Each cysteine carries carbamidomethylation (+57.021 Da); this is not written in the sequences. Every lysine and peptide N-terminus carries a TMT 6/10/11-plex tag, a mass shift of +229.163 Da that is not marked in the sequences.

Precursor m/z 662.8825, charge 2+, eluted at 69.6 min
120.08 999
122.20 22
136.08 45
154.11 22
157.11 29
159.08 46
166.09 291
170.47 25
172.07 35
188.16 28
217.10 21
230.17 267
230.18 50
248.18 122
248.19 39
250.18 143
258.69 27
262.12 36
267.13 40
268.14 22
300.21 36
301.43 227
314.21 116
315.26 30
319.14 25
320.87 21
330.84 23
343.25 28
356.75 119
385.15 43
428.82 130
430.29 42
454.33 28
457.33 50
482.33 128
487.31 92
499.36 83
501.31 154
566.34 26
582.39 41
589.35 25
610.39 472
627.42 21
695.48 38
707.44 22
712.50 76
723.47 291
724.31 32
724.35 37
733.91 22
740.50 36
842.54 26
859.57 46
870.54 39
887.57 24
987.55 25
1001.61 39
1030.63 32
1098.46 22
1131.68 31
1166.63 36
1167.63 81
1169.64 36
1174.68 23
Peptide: LRQIFNGTF (confidence 0.99)
Mods: only the fixed ones
Elemental formula: C59[13C]4H98N15[15N]O15
Calculated mass: 1323.7502 Da
Error: +0.2 ppm
Matched intensity: 61%
Bonds covered: 8 of 8
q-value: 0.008
Source protein: Large ribosomal subunit protein uL30 (Rpl7, P14148)
Residues: 136-144
Taxon: Mus musculus
Termini: one end was not made by the enzyme
Order not shown by the fragments: none
Peak labels: y1 = 166.09; y2 = 267.13; b1 = 343.25; b2 = 499.36; b3 = 627.42; b4 = 740.50; b5 = 887.57; b6 = 1001.61; b6++ = 501.31; b2-NH3 = 482.33; b3-NH3 = 610.39; b4-NH3 = 723.47; b5-NH3 = 870.54; a1 = 315.26; a4 = 712.50; a5 = 859.57; int(GT) = 159.08; int(NG) = 172.07; int(FN) = 262.12; int(FNG) = 319.14; immonium F = 120.08; tag ion = 230.17

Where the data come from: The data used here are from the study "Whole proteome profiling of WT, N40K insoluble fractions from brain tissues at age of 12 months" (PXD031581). The sample analysed here came from Mus musculus. Conditions of this sample: run type: fraction series; material: hippocampus; time: 12 months of age; extract: RIPA-insoluble fraction (8 M urea, 2% SDS); tmt mix: wild type and N40K transgenic; fraction: 36. Cleavage enzyme: trypsin. The spectra come from Q Exactive HF, and fragmentation was by HCD.